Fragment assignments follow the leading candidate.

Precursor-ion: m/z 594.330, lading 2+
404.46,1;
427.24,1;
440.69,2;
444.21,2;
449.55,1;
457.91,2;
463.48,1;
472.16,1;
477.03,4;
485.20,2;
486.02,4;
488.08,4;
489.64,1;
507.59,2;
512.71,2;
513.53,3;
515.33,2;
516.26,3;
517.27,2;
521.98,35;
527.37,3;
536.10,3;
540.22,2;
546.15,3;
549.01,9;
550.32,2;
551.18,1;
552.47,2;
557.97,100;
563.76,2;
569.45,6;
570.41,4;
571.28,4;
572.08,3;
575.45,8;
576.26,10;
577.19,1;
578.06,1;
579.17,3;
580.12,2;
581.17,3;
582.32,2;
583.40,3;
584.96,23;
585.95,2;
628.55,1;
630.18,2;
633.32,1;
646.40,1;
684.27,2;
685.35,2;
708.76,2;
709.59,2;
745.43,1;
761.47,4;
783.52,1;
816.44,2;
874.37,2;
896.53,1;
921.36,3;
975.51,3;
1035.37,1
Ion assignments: 515.33 y5; 761.47 y7 +MD; 975.51 y9 +TL; 540.22 b5-H2O; 584.96 precursor-H2O++
First choice: VITLMDAPGHK[Label:13C(6)] (prob. 0.99)
Modifications: a heavy SILAC label on K11; Elemental formula: C46[13C]6H88N14O15S; Intensity explained: 11%; Backbone bonds with an ion: 3 of 10; From protein: HBS1-like protein (Hbs1l, Q69ZS7); Position in protein: 337-347

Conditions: Source organism: Mus musculus. Experimental condition: strain: TtT/GF; material: cultured cells; silac mix: vehicle (light) and TGFβ (heavy); fraction: fraction 16. The proteins had been digested by trypsin. Measurements were performed with LTQ Orbitrap as the instrument. Low-resolution MS/MS; allow 0.5 m/z on fragment masses.